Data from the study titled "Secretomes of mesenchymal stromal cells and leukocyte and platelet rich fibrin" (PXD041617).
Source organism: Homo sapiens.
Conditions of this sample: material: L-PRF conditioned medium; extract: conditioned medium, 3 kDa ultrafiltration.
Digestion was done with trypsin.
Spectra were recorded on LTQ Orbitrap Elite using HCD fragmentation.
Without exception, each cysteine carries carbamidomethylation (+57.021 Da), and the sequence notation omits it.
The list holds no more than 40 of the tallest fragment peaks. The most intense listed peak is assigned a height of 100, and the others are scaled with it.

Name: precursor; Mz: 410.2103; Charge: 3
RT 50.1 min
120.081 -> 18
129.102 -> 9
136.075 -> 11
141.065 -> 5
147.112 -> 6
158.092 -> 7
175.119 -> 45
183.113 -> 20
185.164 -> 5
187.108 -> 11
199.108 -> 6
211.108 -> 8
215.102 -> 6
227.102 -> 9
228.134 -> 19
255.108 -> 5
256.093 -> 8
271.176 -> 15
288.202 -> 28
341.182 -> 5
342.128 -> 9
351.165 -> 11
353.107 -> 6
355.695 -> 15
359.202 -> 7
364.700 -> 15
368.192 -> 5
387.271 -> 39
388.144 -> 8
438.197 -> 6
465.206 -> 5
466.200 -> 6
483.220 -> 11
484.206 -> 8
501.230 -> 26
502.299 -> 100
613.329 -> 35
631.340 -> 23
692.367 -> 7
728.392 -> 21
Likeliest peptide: LNGTDPEDVIR
ID confidence: secure
PTMs: none | Precursor mass error: -0.4 ppm | Precursor neutral mass: 1227.609 Da | Stretches of unproven order: L1-N2, G3-D5
Matched peaks: y1-NH3 at 158.092, y1 at 175.119, internal-DV-CO at 187.108, internal-PE-CO at 199.108, b2-NH3 at 211.108, internal-DV at 215.102, internal-PE at 227.102, b2 at 228.134, y2-NH3 at 271.176, y2 at 288.202, internal-DPE at 342.128, y6-H2O^2+ at 355.695, y6^2+ at 364.700, b4-H2O at 368.192, y3 at 387.271, internal-NGTD at 388.144, b5-H2O at 483.220, b5-NH3 at 484.206, b5 at 501.230, y4 at 502.299, y5-H2O at 613.329, y5 at 631.340, y6 at 728.392